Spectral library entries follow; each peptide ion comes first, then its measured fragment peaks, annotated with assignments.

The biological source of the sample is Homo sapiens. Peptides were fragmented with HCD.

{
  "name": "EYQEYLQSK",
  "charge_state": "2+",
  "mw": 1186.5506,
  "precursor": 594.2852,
  "mz": [129.103, 130.087, 136.076, 147.113, 217.082, 234.145, 239.095, 241.082, 247.108, 258.109, 260.197, 265.119, 275.103, 285.010, 292.130, 299.063, 344.193, 345.176, 346.126, 355.070, 357.070, 362.204, 403.162, 439.225, 475.288, 477.784, 479.742, 532.204, 544.305, 602.351, 638.353, 730.448, 749.377, 767.394, 816.371, 843.531, 878.428, 895.457, 929.453, 972.573],
  "y": [52.1, 33.8, 87.3, 55.5, 39.2, 50.8, 15.7, 24.2, 100.0, 25.3, 20.0, 70.3, 35.1, 28.2, 22.5, 19.2, 26.7, 35.8, 41.8, 74.2, 15.8, 33.6, 62.7, 33.6, 54.5, 33.4, 16.1, 28.1, 24.9, 26.4, 67.8, 37.6, 16.6, 72.2, 21.0, 27.2, 37.9, 30.7, 19.3, 17.7],
  "assignment": ["y1-H2O", "y1-NH3", "imm Y", "y1", "", "y2", "", "", "", "QE internal", "", "a2", "b2-H2O", "", "YQ internal", "", "y3-H2O", "y3-NH3", "", "", "", "y3", "b3-H2O", "y7-H2O 2+", "y4", "", "", "b4-H2O", "", "", "y5", "", "y6-H2O", "y6", "", "", "y7-NH3", "y7", "", ""]
}
Certainty: 0.99

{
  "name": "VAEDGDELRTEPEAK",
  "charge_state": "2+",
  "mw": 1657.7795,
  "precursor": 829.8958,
  "mz": [129.102, 130.086, 143.118, 147.113, 171.113, 175.119, 201.087, 218.150, 227.103, 258.145, 274.187, 275.172, 303.203, 305.182, 355.161, 431.261, 444.245, 454.230, 527.248, 556.256, 586.283, 608.304, 622.809, 626.315, 629.333, 657.357, 671.282, 744.845, 780.364, 786.312, 800.388, 811.438, 812.293, 812.359, 1187.560, 1215.549, 1342.576, 1359.637, 1441.644, 1488.681],
  "y": [50.9, 20.0, 42.4, 51.2, 43.8, 65.2, 20.8, 66.0, 33.1, 21.3, 28.5, 18.7, 17.8, 19.5, 68.1, 33.7, 63.1, 31.4, 19.5, 18.2, 17.7, 16.4, 28.8, 16.7, 29.5, 100.0, 18.5, 21.7, 23.9, 63.2, 23.2, 19.4, 31.7, 22.3, 20.1, 35.3, 18.9, 33.5, 28.5, 23.9],
  "assignment": ["y1-H2O", "y1-NH3", "a2", "y1", "b2", "", "", "y2", "", "", "", "", "", "", "", "", "y4", "", "", "y5-NH3", "", "", "y11 2+", "", "", "", "", "y13 2+", "y14 2+", "", "", "", "", "", "a11", "b11", "", "y12", "b13", "y13"]
}
Certainty: 0.99

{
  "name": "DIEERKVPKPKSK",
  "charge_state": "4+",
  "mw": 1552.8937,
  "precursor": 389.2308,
  "mz": [102.055, 105.066, 110.071, 129.102, 132.102, 136.076, 141.102, 147.112, 156.101, 190.945, 192.942, 201.123, 216.097, 226.154, 230.149, 234.144, 298.680, 307.684, 321.681, 326.855, 328.852, 328.924, 342.722, 362.969, 378.884, 379.883, 399.586, 425.254, 434.255, 436.596, 442.600, 459.291, 480.291, 480.627, 530.278, 543.286, 599.351, 642.356, 684.438, 719.374],
  "y": [5.1, 12.4, 4.6, 55.9, 5.2, 4.6, 6.6, 6.5, 5.4, 5.2, 7.0, 100.0, 5.5, 31.3, 11.4, 6.7, 5.0, 6.8, 4.9, 5.1, 10.8, 5.4, 13.8, 4.6, 5.4, 7.4, 10.2, 5.1, 13.5, 29.2, 59.6, 40.2, 6.0, 7.3, 4.8, 7.9, 11.2, 14.0, 11.3, 8.8],
  "assignment": ["imm E", "", "", "y1-H2O", "", "", "", "y1", "", "", "", "a2", "", "PK internal", "y4 2+", "y2", "", "", "", "", "", "", "y6 2+", "", "", "", "y10 3+", "", "", "", "y11 3+", "y4", "y12 3+", "y12 3+ M+1", "", "EERK internal", "", "", "y6", ""]
}
Certainty: 0.99